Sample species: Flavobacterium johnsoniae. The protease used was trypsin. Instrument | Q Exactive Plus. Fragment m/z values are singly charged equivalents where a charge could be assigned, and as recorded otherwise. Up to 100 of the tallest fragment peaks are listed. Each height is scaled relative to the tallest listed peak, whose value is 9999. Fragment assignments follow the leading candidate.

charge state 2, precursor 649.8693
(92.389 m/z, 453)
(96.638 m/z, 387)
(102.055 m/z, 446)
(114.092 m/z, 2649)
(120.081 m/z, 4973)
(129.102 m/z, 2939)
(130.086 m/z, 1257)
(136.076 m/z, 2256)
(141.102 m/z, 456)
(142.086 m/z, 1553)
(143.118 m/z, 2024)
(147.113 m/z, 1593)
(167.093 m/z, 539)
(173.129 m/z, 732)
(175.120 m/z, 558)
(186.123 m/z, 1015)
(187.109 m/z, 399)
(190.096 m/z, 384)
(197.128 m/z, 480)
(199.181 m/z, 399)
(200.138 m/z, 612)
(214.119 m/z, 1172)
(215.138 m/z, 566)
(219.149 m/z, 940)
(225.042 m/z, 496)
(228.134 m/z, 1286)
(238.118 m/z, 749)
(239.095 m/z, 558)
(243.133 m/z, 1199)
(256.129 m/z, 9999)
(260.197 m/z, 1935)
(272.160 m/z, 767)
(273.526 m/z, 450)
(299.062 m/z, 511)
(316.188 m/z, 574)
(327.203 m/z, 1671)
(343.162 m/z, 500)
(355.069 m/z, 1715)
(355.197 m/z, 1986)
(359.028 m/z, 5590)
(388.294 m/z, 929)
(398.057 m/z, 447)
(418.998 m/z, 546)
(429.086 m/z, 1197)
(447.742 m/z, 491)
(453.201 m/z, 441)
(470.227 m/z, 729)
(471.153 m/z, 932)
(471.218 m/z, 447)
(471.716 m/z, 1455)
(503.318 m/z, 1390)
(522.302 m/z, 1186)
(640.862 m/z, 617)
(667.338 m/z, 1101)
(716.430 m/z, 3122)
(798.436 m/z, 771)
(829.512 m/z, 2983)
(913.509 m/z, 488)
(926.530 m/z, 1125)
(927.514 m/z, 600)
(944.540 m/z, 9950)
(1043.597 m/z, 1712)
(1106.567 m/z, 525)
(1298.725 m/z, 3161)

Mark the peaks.
b(2) at 256.129 | y(8) at 944.540 | parent at 1298.725 | y(6) at 716.430 | y(7) at 829.512 | y(1)-H2O at 129.102 | a(1) at 114.092 | b(3) at 355.197 | y(2) at 260.197 | a(3) at 327.203 | y(1) at 147.113 | b(1) at 142.086 | y(4) at 503.318 | a(2) at 228.134 | y(1)-NH3 at 130.086 | internal NV at 214.119 | y(8)-H2O at 926.530 | internal NV-CO at 186.123 | y(3) at 388.294 | b(2)-H2O at 238.118 | b(4) at 470.227 | parent-H2O^2+ at 640.862 | y(8)-NH3 at 927.514 | internal DLN at 343.162 | b(4)-NH3 at 453.201

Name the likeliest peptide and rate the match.
(fo)-INVDLNVDKLK 0.85 or anything else 0.15

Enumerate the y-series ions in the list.
y1, y2, y3, y4, y6, y7 and y8.

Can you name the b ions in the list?
b1, b2, b3 and b4.

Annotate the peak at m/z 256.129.
m/z 256.129: b(2), the first 2 residues (IN), charge 1+.

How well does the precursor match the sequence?
That is an error of -0.1 ppm, since the calculated m/z is 649.8694.